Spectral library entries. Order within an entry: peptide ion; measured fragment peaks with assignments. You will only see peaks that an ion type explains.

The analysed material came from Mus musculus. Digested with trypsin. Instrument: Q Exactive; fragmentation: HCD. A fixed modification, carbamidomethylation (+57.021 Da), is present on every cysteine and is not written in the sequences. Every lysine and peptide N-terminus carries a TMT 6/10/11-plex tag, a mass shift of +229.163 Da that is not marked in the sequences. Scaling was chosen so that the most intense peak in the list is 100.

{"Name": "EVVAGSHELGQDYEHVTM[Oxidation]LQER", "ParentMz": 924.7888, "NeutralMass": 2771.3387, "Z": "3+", "data": [[110.0718, 100, "imm. H"], [136.0759, 4, "imm. Y"], [158.0926, 5, "y1-17"], [175.1193, 23, "y1"], [186.0875, 4, "int. GQ"], [209.1401, 6, "int. HV-28"], [230.1704, 29, "cleaved tag"], [237.1349, 6, "int. HV"], [249.0989, 9, "int. HE-18"], [267.1089, 9, "int. HE"], [301.1143, 5, "int. GQD"], [304.1623, 7, "y2"], [331.2179, 13, "a1"], [359.2133, 34, "b1"], [430.1725, 4, "int. YEH"], [430.2873, 10, "a2"], [432.2210, 6, "y3"], [446.2488, 22, "b7-18^2"], [455.2540, 40, "b7^2"], [458.2817, 35, "b2"], [510.7693, 6, "b8-18^2"], [519.7753, 64, "b8^2"], [545.3051, 11, "y4"], [557.3503, 37, "b3"], [576.3172, 15, "b9^2"], [604.8283, 16, "b10^2"], [628.3412, 13, "y5-64"], [628.3878, 24, "b4"], [668.8589, 6, "b11^2"], [685.4097, 28, "b5"], [726.3700, 21, "b12^2"], [729.3895, 38, "y6-64"], [744.4464, 11, "a6"], [754.4307, 23, "b6-18"], [772.4411, 59, "b6"], [793.3865, 10, "y6"], [828.4589, 25, "y7-64"], [863.9142, 4, "b14-17^2"], [872.4251, 10, "b14^2"], [881.5049, 6, "a7"], [903.4618, 4, "p-64^3"], [909.5025, 9, "b7"], [940.9529, 4, "b15^2"], [965.5174, 28, "y8-64"], [1029.5143, 4, "y8"], [1038.5425, 10, "b8"], [1094.5580, 9, "y9-64"], [1257.6230, 11, "y10-64"], [1372.6510, 6, "y11-64"], [1557.7305, 6, "y13-64"], [1558.7401, 7, "y13-64 isotope"]]}
Confidence: confident, 99%

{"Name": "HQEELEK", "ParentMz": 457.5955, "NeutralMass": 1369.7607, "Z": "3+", "data": [[101.0716, 31, "imm. Q"], [102.0556, 31, "imm. E"], [110.0719, 5, "imm. H"], [184.1186, 21, "b1^2"], [230.1706, 96, "cleaved tag"], [240.0984, 9, "int. QE-18"], [244.1552, 8, "y2-18^2"], [248.1479, 56, "b2^2"], [258.1086, 6, "int. QE"], [304.1555, 12, "b3-17^2"], [312.6692, 42, "b3^2"], [339.2347, 29, "a1"], [367.2296, 100, "b1"], [368.6772, 13, "b4-17^2"], [376.2762, 78, "y1"], [377.1909, 17, "b4^2"], [487.3087, 25, "y2-18"], [495.2884, 30, "b2"], [505.3194, 67, "y2"], [596.3350, 4, "a3"], [618.4034, 27, "y3"], [624.3312, 17, "b3"], [725.3755, 5, "a4"], [729.4375, 8, "y4-18"], [747.4437, 5, "y4"], [753.3740, 15, "b4"]]}
Confidence: confident, 99%